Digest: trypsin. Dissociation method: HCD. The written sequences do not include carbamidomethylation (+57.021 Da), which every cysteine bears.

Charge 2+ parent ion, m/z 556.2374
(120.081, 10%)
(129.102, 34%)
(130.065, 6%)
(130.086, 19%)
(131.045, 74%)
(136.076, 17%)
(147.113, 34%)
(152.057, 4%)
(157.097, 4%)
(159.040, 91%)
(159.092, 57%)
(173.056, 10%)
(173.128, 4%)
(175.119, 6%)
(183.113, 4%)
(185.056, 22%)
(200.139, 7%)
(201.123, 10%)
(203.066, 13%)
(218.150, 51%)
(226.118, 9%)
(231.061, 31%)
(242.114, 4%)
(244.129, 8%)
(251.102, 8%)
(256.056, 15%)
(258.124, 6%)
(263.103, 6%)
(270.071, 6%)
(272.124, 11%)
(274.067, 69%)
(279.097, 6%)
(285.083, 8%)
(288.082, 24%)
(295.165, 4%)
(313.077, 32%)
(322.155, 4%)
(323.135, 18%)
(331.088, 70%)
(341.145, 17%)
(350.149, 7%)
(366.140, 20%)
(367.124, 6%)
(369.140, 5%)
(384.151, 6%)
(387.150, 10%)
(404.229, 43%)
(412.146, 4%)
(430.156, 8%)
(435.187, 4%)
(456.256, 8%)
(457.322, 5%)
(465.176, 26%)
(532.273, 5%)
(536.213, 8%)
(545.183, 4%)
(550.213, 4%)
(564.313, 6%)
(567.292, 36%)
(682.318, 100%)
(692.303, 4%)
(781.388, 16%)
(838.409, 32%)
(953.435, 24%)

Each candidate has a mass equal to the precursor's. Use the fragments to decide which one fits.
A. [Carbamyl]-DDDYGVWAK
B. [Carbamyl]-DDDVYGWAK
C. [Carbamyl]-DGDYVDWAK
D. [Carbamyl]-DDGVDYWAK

D, i.e. [Carbamyl]-DDGVDYWAK. Ion types: b and y; matched: 7 for A, 7 for B, 7 for C and 13 for D.

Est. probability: 99%
Fragment annotation:
147.113,y1
218.150,y2
404.229,y3
567.292,y4
682.318,y5
781.388,y6
838.409,y7
953.435,y8
159.040,b1
274.067,b2
331.088,b3
430.156,b4
545.183,b5
129.102,y1-H2O
130.086,y1-NH3
200.139,y2-H2O
201.123,y2-NH3
256.056,b2-H2O
313.077,b3-H2O
412.146,b4-H2O
131.045,a1
157.097,GV internal
173.056,DG internal
251.102,DY-CO internal
258.124,WA internal
272.124,DGV internal
279.097,DY internal
322.155,YW-CO internal
350.149,YW internal
387.150,DGVD internal
435.187,GVDY internal
465.176,DYW internal
536.213,DYWA internal
136.076,Y immonium
159.092,W immonium